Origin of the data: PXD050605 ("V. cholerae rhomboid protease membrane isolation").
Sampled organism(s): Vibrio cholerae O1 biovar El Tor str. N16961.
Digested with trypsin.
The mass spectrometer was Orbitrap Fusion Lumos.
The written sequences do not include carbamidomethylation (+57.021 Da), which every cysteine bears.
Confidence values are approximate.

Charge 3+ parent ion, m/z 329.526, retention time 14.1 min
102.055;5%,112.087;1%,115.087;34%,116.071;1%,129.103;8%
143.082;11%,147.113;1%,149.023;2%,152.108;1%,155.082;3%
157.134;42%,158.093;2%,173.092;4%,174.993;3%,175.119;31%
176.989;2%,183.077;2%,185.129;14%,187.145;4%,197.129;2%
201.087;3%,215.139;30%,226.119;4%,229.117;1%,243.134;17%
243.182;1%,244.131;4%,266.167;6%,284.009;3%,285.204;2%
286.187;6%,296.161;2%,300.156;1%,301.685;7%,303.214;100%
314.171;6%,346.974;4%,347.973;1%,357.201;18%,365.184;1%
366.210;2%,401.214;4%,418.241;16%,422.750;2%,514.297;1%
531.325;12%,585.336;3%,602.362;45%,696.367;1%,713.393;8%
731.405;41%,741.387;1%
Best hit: AALEALDKR (0.99)
Monoisotopic mass: 985.5556 Da | Share of listed intensity explained: 92% | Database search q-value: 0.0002 | Order not fixed by the main ion series: none
Peak identities:
102.055;5% (imm. E),112.087;1% (imm. R-17),115.087;34% (a2),116.071;1% (unassigned),129.103;8% (unassigned)
143.082;11% (b2),147.113;1% (unassigned),149.023;2% (unassigned),152.108;1% (unassigned),155.082;3% (unassigned)
157.134;42% (internal AL-28),158.093;2% (y1-17),173.092;4% (internal EA-28),174.993;3% (unassigned),175.119;31% (y1)
176.989;2% (unassigned),183.077;2% (internal EA-18),185.129;14% (internal AL),187.145;4% (unassigned),197.129;2% (unassigned)
201.087;3% (internal EA),215.139;30% (internal LE-28),226.119;4% (unassigned),229.117;1% (internal LD),243.134;17% (internal LE)
243.182;1% (unassigned),244.131;4% (internal DK),266.167;6% (y4^2),284.009;3% (unassigned),285.204;2% (y2-18)
286.187;6% (y2-17),296.161;2% (internal ALE-18),300.156;1% (internal ALD),301.685;7% (y5^2),303.214;100% (y2)
314.171;6% (internal ALE),346.974;4% (unassigned),347.973;1% (unassigned),357.201;18% (y6-18^2),365.184;1% (unassigned)
366.210;2% (y6^2),401.214;4% (y3-17),418.241;16% (y3),422.750;2% (y7^2),514.297;1% (y4-17)
531.325;12% (y4),585.336;3% (y5-17),602.362;45% (y5),696.367;1% (unassigned),713.393;8% (y6-18)
731.405;41% (y6),741.387;1% (unassigned)